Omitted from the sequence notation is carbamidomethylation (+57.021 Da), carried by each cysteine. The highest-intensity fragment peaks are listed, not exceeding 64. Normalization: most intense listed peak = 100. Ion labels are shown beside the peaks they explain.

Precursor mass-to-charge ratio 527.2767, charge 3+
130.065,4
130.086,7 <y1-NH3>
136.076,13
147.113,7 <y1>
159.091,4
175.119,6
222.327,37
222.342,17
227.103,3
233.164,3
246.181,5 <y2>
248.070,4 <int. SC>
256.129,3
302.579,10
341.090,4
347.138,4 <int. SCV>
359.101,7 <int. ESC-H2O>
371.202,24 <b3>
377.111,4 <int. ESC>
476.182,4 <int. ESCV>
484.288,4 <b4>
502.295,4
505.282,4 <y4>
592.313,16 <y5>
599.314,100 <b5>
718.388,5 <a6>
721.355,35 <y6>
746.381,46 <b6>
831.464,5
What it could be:
#1 RVDIDFLESCVVK [99%]
Mods: only the fixed ones | Calculated monoisotopic mass: 1578.8076 Da | Intensity explained: 71% | Protein: Pre-mRNA-processing factor 39 (KK1_016946, A0A151T5W3) | Position in protein: 662-674 | Precursor neutral mass: 1578.808 Da

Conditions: In terms of species, the sample is from Cajanus cajan. Protein cleavage by trypsin. Tandem mass spectra were obtained on Q Exactive HF.